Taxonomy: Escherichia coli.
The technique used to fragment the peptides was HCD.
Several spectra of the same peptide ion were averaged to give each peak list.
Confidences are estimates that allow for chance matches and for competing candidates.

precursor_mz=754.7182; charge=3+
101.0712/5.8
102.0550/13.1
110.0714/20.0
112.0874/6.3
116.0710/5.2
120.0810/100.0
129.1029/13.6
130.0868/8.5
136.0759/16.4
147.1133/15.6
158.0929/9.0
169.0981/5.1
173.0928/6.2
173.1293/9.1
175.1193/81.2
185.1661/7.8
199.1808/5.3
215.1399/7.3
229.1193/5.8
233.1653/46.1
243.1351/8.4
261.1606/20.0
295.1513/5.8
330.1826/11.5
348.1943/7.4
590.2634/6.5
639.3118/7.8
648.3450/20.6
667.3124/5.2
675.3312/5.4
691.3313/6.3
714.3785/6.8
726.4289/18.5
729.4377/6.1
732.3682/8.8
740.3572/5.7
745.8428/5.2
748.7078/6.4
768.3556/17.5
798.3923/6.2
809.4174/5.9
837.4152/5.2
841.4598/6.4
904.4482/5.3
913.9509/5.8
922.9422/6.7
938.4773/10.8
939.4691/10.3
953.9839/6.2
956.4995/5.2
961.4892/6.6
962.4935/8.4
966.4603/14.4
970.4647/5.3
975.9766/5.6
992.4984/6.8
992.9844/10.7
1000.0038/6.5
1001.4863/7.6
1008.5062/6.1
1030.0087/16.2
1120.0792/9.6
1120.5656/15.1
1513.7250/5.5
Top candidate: FLSAPEAVEY(+44.99)GLVDSILTHR, probability 0.90
Molecular formula: C101H156N26O33; Monoisotopic mass: 2261.1328 Da; Intensity explained: 53%; Bonds covered: 6 of 19; Residues whose order the peaks leave open: F1-L2, A4-E6, A7-V13, S15-H19
Assignments:
- F immonium, 120.0810
- y1, 175.1193
- a2, 233.1653
- H immonium, 110.0714
- b2, 261.1606
- y6, 726.4289
- Y immonium, 136.0759
- E immonium, 102.0550
- b3-H2O, 330.1826
- y18-NH3 2+, 992.9844
- y1-NH3, 158.0929
- b3, 348.1943
- int LT, 215.1399
- y18-H2O 2+, 992.4984
- y7, 841.4598
- R-NH3 immonium, 112.0874
- y14 2+, 809.4174
- y16-NH3 2+, 913.9509
- int VE, 229.1193
- y2-NH3, 295.1513
- int AP, 169.0981